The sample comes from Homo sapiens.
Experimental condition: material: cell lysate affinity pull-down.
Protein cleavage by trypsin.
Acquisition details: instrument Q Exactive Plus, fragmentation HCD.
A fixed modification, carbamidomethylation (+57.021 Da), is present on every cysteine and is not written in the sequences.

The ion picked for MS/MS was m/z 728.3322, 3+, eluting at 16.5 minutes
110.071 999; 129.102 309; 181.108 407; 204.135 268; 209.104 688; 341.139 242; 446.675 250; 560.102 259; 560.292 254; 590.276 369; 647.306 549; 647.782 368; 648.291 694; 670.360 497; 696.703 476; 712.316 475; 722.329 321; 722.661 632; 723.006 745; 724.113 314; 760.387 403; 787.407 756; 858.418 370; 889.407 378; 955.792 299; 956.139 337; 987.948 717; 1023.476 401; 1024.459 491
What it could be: {"HAEQERDELADEITN[-17.0265]SASGK": "35%"}
Matched peaks:
m/z 204.135: y2
m/z 647.306: y7
m/z 760.387: y8
m/z 987.948: y18(2+)
m/z 1023.476: y19(2+)
m/z 209.104: b2
m/z 590.276: b10(2+)
m/z 647.782: b11(2+)
m/z 712.316: b12(2+)
m/z 129.102: y1-H2O
m/z 181.108: a2
m/z 722.329: prec-H2O(3+)
m/z 722.661: prec-NH3(3+)
m/z 110.071: immonium H